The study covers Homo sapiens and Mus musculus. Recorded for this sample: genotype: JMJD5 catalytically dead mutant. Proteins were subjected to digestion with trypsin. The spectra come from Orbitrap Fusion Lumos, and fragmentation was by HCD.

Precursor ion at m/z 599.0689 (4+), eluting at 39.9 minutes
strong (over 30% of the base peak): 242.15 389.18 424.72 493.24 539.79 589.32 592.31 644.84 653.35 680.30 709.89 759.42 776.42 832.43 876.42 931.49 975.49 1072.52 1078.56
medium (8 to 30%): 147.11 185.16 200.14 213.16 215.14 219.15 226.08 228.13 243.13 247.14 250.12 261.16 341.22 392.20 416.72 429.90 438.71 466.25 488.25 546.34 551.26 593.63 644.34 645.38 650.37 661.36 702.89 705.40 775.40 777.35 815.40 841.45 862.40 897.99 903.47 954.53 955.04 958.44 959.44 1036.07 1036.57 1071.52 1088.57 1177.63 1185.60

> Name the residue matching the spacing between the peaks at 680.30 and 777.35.
With a residue mass of 97.05, proline (P) matches the gap of 97.05.

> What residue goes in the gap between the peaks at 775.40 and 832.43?
Gap 57.03: glycine (G), residue mass 57.02.

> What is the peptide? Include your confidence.
LEGHNEPVVLQVFVGNDSGRVK
Confidence in the match: 99%

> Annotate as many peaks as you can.
147.11 y1+; 546.34 y5+; 661.36 y6+; 775.40 y7+; 832.43 y8+; 416.72 y8++; 931.49 y9+; 466.25 y9++; 1078.56 y10+; 539.79 y10++; 1177.63 y11+; 589.32 y11++; 653.35 y12++; 709.89 y13++; 759.42 y14++; 243.13 b2+; 551.26 b5+; 680.30 b6+; 777.35 b7+; 389.18 b7++; 876.42 b8+; 438.71 b8++; 975.49 b9+; 488.25 b9++; 1088.57 b10+; 815.40 y8-NH3+; 644.84 y12-NH3++; 215.14 a2+; 185.16 VL-CO internal; 200.14 QV-CO internal; 213.16 VL internal; 219.15 VF-CO internal; 228.13 QV internal; 242.15 LQ internal; 247.14 VF internal; 341.22 VLQ internal